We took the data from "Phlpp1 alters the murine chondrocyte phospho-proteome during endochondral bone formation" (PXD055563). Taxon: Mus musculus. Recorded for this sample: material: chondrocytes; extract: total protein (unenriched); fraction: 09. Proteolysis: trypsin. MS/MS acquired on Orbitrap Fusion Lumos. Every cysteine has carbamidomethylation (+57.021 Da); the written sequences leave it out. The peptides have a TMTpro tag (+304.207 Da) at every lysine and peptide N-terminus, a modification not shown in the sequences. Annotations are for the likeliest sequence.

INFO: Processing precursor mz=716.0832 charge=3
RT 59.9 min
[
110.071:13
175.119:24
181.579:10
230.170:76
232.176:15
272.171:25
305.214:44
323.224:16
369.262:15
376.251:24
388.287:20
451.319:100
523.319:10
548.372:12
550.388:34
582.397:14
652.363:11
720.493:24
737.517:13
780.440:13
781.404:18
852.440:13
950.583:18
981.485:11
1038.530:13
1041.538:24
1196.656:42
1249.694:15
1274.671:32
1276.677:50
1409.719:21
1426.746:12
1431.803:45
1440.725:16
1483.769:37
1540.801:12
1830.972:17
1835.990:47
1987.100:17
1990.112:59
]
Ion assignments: {"305.21": "tag ion", "369.26": "b1^2", "451.32": "y1", "550.39": "y2", "720.49": "y4", "737.52": "b1", "950.58": "y6", "1196.66": "b5", "1249.69": "y9", "1409.72": "y10", "1426.75": "b7", "1483.77": "b8"}
Candidate sequences:
* KCPSDTEGLVK, very strong, 99%
PTMs: only the fixed ones
Calculated monoisotopic mass: 2145.2285 Da
Explained intensity: 36%
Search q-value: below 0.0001
Source protein: Myelin protein zero-like protein 1 (Mpzl1, Q3TEW6)
Location: 218-228
Observed mass: 2145.228 Da